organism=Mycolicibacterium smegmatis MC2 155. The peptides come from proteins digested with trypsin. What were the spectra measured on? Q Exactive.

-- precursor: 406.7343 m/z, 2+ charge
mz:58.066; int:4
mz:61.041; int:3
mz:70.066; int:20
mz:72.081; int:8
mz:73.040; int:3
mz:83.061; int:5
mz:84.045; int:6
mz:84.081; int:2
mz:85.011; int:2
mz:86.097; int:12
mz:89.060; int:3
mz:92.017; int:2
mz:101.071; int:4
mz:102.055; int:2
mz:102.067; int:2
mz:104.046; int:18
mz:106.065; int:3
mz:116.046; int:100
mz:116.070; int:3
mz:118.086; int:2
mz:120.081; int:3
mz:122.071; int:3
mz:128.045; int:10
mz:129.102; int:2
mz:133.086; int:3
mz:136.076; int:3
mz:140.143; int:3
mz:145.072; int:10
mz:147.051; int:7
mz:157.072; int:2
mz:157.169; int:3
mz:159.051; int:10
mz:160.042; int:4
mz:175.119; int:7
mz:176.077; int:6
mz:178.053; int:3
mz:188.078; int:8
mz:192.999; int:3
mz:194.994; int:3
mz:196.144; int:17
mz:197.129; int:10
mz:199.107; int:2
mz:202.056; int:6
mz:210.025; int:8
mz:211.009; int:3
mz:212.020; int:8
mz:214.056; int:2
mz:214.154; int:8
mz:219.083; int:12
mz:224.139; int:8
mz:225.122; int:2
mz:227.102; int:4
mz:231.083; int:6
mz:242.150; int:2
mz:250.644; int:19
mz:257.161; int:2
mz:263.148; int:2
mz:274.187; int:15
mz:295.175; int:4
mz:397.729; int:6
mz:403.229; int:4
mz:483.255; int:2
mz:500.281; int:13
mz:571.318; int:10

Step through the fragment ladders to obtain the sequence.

The precursor has m/z 406.7343 and charge 2+, which gives a neutral mass of 811.454 Da.

y series from the C-terminal end, starting value H2O + H+ (19.018):
y1 175.119: +156.101 = R
y2 274.187: +99.068 = V
y3 403.229: +129.042 = E
y4 500.281: +97.052 = P
y5 571.318: +71.037 = A
Subtracting the last y ion from MH+: 241.14 = maybe L/I + Q; order not shown

So far the sequence reads [gap 241.14]APEVR, with masses in place of the unread parts.

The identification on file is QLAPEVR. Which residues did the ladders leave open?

Gap 241.14 -> QL (241.143)
Calculated mass 811.455 Da; observed 811.454 Da.

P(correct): 0.98
Annotated peaks: {"Imm-P": 70.066, "y4++": 250.644, "y2": 274.187, "y4": 500.281, "Imm-L/I": 86.097, "y5": 571.318, "Imm-V": 72.081, "a2": 214.154, "b2-H2O": 224.139, "y1": 175.119, "Imm-E-H2O": 84.045, "p-H2O++": 397.729, "y3": 403.229, "a1": 101.071, "b3-H2O": 295.175, "b2": 242.150, "b2-NH3": 225.122, "y4-NH3": 483.255, "Imm-E": 102.055, "y2-NH3": 257.161}